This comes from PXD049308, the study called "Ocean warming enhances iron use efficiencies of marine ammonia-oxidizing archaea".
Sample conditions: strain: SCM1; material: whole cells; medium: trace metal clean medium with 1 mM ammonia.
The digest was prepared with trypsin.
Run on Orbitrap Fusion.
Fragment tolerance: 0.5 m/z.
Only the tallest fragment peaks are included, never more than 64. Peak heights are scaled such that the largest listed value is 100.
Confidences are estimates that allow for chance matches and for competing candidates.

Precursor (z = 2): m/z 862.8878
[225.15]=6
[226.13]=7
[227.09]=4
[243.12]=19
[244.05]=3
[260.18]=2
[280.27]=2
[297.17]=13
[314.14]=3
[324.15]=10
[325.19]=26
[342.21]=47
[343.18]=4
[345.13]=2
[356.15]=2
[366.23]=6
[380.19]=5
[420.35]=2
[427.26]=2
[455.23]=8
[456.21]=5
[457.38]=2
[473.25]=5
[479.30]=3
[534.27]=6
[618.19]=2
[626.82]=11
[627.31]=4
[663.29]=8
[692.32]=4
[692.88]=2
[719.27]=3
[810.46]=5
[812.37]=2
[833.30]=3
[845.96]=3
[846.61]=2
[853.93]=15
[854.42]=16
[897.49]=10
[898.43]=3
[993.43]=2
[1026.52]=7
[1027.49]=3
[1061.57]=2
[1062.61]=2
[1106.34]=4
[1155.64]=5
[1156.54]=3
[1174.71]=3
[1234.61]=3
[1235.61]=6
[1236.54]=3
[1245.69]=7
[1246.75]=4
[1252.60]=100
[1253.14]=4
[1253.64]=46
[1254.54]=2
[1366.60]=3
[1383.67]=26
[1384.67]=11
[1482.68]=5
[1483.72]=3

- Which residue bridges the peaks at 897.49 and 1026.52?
  The gap amounts to 129.03; the matching residue is glutamate (E) at residue mass 129.04.

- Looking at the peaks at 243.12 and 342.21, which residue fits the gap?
  A difference of 99.09 is observed; it matches valine (V), residue mass 99.07.

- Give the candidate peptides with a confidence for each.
  QNVMPEESFENC[Carbamidomethyl]LK
Reliability: secure

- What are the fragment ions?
  1252.60: y10, 342.21: b3, 325.19: b3-NH3, 1383.67: y11, 243.12: b2, 853.93: parent-H2O(2+), 626.82: y10(2+), 1384.67: y11 M+1, 897.49: y7, 324.15: b3-H2O, 455.23: b4-H2O, 663.29: y5, 1026.52: y8, 226.13: b2-NH3, 225.15: b2-H2O, 1235.61: y10-NH3, 534.27: y4, 1482.68: y12, 473.25: b4, 1155.64: y9, 692.32: y11(2+), 1483.72: y12 M+1, 1236.54: y10-NH3 M+1, 1027.49: y8 M+1, 1156.54: y9 M+1, 314.14: a3, 1366.60: y11-NH3, 1234.61: y10-H2O, 260.18: y2, 1062.61: b9, 420.35: y3

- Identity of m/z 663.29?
  m/z 663.29, ion y5, the last 5 residues (ENCLK), charge 1+.

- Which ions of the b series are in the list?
  b2, b3, b4 and b9.

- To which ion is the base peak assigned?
  mz=1252.60; ion=y10; description=the last 10 residues (PEESFENCLK), charge 1+